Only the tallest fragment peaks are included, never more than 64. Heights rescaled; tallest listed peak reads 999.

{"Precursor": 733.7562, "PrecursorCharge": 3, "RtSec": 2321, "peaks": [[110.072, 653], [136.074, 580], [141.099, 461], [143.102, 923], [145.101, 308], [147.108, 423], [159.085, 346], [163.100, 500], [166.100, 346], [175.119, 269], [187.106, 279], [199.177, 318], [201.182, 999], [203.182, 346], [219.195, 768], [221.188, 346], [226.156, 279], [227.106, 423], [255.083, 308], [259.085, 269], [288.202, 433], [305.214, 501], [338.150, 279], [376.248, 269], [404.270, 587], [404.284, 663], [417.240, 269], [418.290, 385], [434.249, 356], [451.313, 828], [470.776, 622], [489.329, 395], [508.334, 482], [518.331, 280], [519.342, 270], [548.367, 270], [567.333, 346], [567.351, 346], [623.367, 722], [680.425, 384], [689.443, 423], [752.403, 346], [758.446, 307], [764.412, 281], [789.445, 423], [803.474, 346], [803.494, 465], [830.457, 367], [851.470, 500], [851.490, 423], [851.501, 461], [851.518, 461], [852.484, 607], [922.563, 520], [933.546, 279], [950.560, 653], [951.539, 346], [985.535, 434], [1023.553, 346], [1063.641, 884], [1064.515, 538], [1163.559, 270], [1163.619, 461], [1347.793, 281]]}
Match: (itraq8)-VYLNGVLIGTIEDGK(itraq8)
Reliability: 0.90
Modified residues: an iTRAQ 8-plex tag on the N-terminus and an iTRAQ 8-plex tag on K15
Molecular formula: C86[13C]14H167N23[15N]2O29
Theoretical neutral mass: 2198.2772 Da
Matched intensity: 28%
Backbone bonds with an ion: 11 of 14
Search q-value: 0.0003
Order not shown by the fragments: N4-G5, G9-I11
Fragment annotation: 136.074 Imm-Y, 305.214 whole tag, 404.284 b1, 451.313 y1, 508.334 y2, 567.351 b2, 623.367 y3, 680.425 b3, 752.403 y4, 851.490 b5, 922.563 a6, 933.546 b6-NH3, 950.560 b6, 1023.553 y7, 1063.641 b7

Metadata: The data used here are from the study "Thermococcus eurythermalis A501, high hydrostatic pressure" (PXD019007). The sample derives from Thermococcus eurythermalis. Sample conditions: strain: A501; material: cells; medium: Thermococcales rich medium; genome: CP008887-CP008888. The enzyme used for digestion was trypsin. Spectra from TripleTOF 5600.